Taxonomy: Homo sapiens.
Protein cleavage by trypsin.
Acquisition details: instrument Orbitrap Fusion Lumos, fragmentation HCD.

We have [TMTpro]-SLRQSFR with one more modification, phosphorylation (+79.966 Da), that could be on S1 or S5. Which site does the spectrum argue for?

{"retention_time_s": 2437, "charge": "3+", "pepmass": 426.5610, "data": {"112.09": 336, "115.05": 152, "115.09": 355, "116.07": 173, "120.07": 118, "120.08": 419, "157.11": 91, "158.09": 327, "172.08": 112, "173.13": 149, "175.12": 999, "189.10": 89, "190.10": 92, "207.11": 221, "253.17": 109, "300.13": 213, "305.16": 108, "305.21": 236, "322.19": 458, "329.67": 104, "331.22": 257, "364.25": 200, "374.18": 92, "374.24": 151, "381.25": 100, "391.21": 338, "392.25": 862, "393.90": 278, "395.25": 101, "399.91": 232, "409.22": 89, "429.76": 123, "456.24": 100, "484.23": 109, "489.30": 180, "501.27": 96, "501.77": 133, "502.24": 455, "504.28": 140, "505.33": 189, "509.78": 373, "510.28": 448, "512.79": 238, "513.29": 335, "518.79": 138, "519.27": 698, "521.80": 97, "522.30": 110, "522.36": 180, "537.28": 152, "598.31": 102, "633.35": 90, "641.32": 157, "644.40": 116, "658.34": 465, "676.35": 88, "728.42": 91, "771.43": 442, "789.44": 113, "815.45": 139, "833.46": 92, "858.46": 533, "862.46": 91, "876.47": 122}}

Localization to S5 is in line with b3++ at 331.22, b1 at 392.25 and b2 at 505.33; localization to S1 is not. [TMTpro]-SLRQS[Phospho]FR, modified at S5.

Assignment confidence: 99%
Annotation:
175.12: y1
322.19: y2
392.25: b1
505.33: b2
331.22: b3++
395.25: b4++
157.11: y1-H2O
158.09: y1-NH3
305.16: y2-NH3
391.21: y3-H3PO4
519.27: y4-H3PO4
644.40: b3-NH3
429.76: b5-H3PO4++
364.25: a1
393.90: p-H3PO4+++
112.09: imm R-NH3
120.08: imm F
305.21: intact tag